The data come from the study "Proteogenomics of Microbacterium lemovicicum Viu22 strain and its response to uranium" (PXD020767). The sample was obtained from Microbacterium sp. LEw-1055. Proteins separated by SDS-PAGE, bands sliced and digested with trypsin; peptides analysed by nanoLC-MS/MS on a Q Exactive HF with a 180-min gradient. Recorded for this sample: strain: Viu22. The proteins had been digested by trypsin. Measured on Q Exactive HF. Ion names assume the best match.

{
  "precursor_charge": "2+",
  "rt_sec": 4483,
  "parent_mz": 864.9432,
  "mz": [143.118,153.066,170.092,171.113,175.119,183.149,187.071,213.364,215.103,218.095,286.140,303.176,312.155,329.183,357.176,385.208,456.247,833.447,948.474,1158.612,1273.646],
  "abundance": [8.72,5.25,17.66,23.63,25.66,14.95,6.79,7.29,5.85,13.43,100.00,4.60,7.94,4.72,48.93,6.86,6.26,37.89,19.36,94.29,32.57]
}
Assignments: internal VA-CO at 143.118 | internal VA at 171.113 | y1 at 175.119 | b2 at 187.071 | internal DV at 215.103 | b3 at 286.140 | y3 at 303.176 | internal VDP at 312.155 | a4 at 329.183 | b4 at 357.176 | internal DVAV at 385.208 | b5 at 456.247 | y9 at 833.447 | y10 at 948.474 | y12 at 1158.612 | y13 at 1273.646
Interpretation: ADVAVDPIDGTSLTAAGR, 0.99
Modified residues: none | Intensity explained: 88% | Backbone bonds with an ion: 9 of 17 | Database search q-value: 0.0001 | Stretches of unproven order: A1-D2, P7-I8, G10-A15, A16-G17